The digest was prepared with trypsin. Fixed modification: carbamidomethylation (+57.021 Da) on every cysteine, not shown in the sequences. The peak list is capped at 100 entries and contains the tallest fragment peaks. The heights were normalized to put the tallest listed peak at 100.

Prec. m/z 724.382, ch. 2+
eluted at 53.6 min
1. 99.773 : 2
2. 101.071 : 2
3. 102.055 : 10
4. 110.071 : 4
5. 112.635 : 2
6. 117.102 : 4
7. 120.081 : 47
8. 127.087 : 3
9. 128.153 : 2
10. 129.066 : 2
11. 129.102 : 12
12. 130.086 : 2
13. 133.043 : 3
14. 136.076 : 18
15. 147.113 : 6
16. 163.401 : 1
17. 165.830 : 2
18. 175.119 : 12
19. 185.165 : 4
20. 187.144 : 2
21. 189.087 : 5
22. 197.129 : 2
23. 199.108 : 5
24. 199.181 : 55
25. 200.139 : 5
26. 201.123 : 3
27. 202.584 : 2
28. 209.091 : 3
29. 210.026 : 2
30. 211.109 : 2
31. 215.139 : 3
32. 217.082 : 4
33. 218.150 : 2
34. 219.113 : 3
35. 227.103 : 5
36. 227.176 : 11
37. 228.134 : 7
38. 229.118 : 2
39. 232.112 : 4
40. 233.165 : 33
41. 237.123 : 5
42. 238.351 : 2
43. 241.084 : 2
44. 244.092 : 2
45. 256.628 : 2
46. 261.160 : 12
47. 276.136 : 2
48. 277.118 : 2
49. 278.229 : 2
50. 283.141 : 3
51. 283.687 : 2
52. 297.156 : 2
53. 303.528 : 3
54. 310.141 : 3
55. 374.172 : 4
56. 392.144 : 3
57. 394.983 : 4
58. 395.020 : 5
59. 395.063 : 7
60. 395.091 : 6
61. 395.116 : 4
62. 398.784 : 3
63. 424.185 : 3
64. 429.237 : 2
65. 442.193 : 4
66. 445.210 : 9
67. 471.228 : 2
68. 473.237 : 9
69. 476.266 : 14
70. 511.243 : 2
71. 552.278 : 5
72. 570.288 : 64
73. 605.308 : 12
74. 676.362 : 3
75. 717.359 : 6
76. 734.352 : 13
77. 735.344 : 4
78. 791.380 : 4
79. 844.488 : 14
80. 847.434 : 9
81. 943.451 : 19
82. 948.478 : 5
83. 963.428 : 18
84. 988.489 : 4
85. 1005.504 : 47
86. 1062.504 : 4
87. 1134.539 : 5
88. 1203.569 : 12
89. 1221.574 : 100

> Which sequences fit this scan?
LISEGTLEEGMLR
Match confidence: very likely, 90%

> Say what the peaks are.
102.055: E immonium; 175.119: y1; 199.181: a2; 227.176: b2; 476.266: y4; 605.308: y5; 734.352: y6; 847.434: y7; 948.478: y8; 1005.504: y9; 1134.539: y10; 1203.569: y11-H2O; 1221.574: y11
Apparently also in the isolation window: LFEDPEFPPNDK, charge 2, m/z 724.34; its peaks: 147.113: y1; 261.160: b2; 473.237: y4; 570.288: y5; 717.359: y6; 943.451: y8